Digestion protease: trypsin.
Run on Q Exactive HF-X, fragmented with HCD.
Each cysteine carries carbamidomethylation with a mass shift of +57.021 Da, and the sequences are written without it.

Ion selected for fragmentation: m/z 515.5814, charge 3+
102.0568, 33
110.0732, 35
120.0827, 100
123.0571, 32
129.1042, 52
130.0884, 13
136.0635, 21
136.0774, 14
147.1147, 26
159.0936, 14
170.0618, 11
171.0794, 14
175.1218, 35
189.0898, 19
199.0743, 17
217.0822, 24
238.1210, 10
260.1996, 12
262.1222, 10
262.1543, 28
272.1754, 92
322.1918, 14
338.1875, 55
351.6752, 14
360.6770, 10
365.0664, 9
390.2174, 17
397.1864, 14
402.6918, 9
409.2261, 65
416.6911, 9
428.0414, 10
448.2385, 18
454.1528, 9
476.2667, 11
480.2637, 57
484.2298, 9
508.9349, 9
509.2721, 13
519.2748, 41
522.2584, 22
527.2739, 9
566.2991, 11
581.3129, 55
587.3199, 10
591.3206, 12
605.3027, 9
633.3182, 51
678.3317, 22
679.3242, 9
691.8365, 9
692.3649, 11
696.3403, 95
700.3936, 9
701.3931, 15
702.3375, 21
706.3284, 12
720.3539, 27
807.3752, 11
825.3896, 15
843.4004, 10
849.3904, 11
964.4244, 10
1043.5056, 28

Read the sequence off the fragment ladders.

Precursor neutral mass is 1543.722 Da (m/z 515.5814, charge state 3+).

y series, read from the C-terminus, starting from water plus a proton (19.018):
y1 175.1218: +156.1040 = R
y2 262.1543: +87.0325 = S
y3 409.2261: +147.0718 = F
y4 480.2637: +71.0376 = A
y5 581.3129: +101.0492 = T
y6 696.3403: +115.0274 = D
y7 825.3896: +129.0493 = E
Step from the final y ion to the whole peptide (MH+): 719.34 = an unresolved gap

Here is the b series, read from the N-terminus and starting from a proton (1.007):
b ion 448.2385: +447.2312 = an unresolved gap
b ion 519.2748: +71.0363 = A
b ion 633.3182: +114.0434 = N
b ion 720.3539: +87.0357 = S
b ion 849.3904: +129.0365 = E
b ion 964.4244: +115.0340 = D

Combined: [447.2312]ANSEDTAFSR. These steps give only the mass of each gap.

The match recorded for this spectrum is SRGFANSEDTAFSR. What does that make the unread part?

SRGF weighs 447.223, for the gap of 447.2312.
The peptide's calculated mass is 1543.702 Da.

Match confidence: 99%
Fragment assignments: 102.0568 -> imm. E; 120.0827 -> imm. F; 175.1218 -> y1; 262.1543 -> y2; 351.6752 -> b7-H2O^2+; 360.6770 -> b7^2+; 409.2261 -> y3; 416.6911 -> b8-NH3^2+; 448.2385 -> b4; 480.2637 -> y4; 519.2748 -> b5; 581.3129 -> y5; 633.3182 -> b6; 678.3317 -> y6-H2O; 696.3403 -> y6; 702.3375 -> b7-H2O; 720.3539 -> b7; 807.3752 -> y7-H2O; 825.3896 -> y7; 849.3904 -> b8; 964.4244 -> b9